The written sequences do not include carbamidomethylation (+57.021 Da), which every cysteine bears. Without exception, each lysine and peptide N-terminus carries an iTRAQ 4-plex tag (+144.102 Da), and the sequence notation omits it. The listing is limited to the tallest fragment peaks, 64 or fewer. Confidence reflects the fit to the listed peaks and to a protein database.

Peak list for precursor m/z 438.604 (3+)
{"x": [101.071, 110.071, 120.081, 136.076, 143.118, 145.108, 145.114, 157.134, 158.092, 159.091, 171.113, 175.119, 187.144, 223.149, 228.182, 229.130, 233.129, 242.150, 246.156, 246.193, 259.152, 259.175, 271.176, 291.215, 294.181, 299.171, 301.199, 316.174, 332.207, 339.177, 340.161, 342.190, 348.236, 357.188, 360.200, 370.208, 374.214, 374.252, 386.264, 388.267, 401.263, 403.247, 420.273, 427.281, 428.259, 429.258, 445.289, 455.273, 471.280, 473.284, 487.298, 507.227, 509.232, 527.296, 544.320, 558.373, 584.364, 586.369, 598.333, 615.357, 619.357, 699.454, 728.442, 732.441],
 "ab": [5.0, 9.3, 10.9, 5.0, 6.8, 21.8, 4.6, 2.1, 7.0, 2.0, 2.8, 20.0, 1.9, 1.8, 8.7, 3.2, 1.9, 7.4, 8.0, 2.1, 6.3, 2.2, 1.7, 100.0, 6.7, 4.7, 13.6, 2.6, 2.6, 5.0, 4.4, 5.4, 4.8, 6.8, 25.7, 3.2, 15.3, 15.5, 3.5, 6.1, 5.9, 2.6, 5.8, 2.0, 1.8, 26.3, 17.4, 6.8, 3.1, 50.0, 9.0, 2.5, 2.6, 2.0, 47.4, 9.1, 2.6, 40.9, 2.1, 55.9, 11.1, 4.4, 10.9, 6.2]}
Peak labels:
m/z 615.357: y6+
m/z 473.284: b3+
m/z 544.320: y5+
m/z 586.369: b4+
m/z 360.200: b2+
m/z 145.108: cleaved tag
m/z 175.119: y1+
m/z 445.289: a3+
m/z 374.214: y3+
m/z 728.442: y7+
m/z 558.373: a4+
m/z 487.298: y4+
m/z 246.156: y2+
m/z 242.150: int(LQ)
m/z 158.092: y1-NH3+
m/z 357.188: y3-NH3+
m/z 143.118: int(GL-CO)
m/z 455.273: b3-H2O+
m/z 259.152: b1+
m/z 342.190: b2-H2O+
m/z 101.071: Imm-Q
m/z 299.171: int(GLQ)
m/z 699.454: b5+
m/z 229.130: y2-NH3+
m/z 370.208: int(AGLQ)
m/z 171.113: int(GL)
m/z 332.207: a2+
m/z 598.333: y6-NH3+
m/z 527.296: y5-NH3+
Candidate peptides:
1) NTLLIAGLQAR | 0.99
Share of listed intensity explained: 59%
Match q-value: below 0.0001
From protein: Dolichyl-diphosphooligosaccharide--protein glycosyltransferase 48 kDa subunit (Ddost, O54734)
Residues: 225-235
Observed mass: 1312.790 Da
Order not fixed by the main ion series: none

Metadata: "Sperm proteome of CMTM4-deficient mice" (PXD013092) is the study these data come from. Taxonomy: Mus musculus. Sample details: material: sperm; itraq mix: Cmtm4 knockout and wild type. The sample was digested using trypsin. The instrument in this experiment was Q Exactive.